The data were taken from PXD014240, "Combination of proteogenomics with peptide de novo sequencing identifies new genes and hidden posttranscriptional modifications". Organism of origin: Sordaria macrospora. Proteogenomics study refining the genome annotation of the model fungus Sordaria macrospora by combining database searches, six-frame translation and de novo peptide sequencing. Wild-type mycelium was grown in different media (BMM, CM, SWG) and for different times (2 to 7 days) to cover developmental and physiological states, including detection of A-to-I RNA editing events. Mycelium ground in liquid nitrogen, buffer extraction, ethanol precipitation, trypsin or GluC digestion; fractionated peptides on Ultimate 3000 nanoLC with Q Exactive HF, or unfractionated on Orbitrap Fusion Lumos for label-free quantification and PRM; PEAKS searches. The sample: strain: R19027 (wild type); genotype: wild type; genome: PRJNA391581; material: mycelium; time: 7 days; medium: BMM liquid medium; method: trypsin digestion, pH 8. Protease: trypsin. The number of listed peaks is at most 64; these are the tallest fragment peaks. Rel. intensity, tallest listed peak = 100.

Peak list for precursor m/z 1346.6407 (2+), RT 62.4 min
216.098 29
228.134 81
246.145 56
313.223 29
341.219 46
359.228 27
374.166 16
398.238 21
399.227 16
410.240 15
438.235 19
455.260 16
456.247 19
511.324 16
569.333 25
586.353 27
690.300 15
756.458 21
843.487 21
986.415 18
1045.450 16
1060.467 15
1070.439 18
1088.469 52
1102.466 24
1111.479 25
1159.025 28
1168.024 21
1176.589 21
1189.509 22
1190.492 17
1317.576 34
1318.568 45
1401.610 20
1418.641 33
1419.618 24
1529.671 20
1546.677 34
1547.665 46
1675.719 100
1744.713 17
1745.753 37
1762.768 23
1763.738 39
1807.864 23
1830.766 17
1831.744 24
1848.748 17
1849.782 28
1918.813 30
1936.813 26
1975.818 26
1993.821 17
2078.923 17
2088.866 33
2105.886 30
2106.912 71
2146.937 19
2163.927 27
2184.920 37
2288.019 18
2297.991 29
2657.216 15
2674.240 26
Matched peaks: 246.145 y2; 359.228 y3; 586.353 y6; 756.458 y8; 843.487 y9; 216.098 b2; 374.166 b4; 690.300 b7; 1088.469 b11; 1189.509 b12; 1317.576 b13; 1418.641 b14; 1546.677 b15; 1675.719 b16; 1762.768 b17; 1849.782 b18; 1936.813 b19; 1993.821 b20; 2106.912 b21; 2163.927 b22; 228.134 y2-H2O; 341.219 y3-H2O; 569.333 y6-NH3; 1070.439 b11-H2O; 1401.610 b14-NH3; 1529.671 b15-NH3; 1744.713 b17-H2O; 1745.753 b17-NH3; 1831.744 b18-H2O; 1918.813 b19-H2O; 1975.818 b20-H2O; 2088.866 b21-H2O; 1045.450 b21-NH3++; 2146.937 b22-NH3; 1102.466 b23-NH3++; 1159.025 b24-NH3++; 1060.467 a11; 2078.923 a21; 398.238 GLLN internal
First choice: SQGTSQTSSSHTQTQESSSGLGGLLNI (very high)
Bonds covered: 17 of 26 | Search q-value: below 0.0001 | From protein: DUF7721 domain-containing protein (SMACR_00186, A0A8S9A4J2) | Position in protein: 217-243 | Taxon: Sordaria macrospora | Observed mass: 2691.267 Da | Termini: one end was not made by the enzyme